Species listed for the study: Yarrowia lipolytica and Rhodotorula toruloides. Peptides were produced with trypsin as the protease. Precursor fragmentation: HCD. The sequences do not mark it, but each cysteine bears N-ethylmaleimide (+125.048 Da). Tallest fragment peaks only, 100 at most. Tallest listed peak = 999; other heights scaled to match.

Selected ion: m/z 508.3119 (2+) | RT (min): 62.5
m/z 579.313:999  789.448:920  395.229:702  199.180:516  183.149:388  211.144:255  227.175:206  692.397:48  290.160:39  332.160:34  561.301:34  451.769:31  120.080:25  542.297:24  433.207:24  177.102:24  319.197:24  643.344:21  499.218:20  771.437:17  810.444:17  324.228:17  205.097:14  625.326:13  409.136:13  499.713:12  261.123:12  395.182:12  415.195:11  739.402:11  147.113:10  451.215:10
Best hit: LLPIPYATK (almost certain)
Mods: none | Elemental formula: C50H82N10O12 | Calculated monoisotopic mass: 1014.6114 Da | Share of listed intensity explained: 96% | Cleavages seen: 6 of 8 | Precursor neutral mass: 1014.609 Da | Residues the ladder does not order: P5-Y6, A7-T8
Peak identities: 147.113 y1, 183.149 int. LP-CO, 199.180 a2, 211.144 int. LP, 227.175 b2, 261.123 int. PY, 290.160 y5^2, 319.197 y3, 324.228 b3, 332.160 int. PYA, 395.229 y7^2, 433.207 int. PYAT, 451.769 y8^2, 542.297 int. PIPYA, 561.301 y5-H2O, 579.313 y5, 643.344 int. PIPYAT, 692.397 y6, 771.437 y7-H2O, 789.448 y7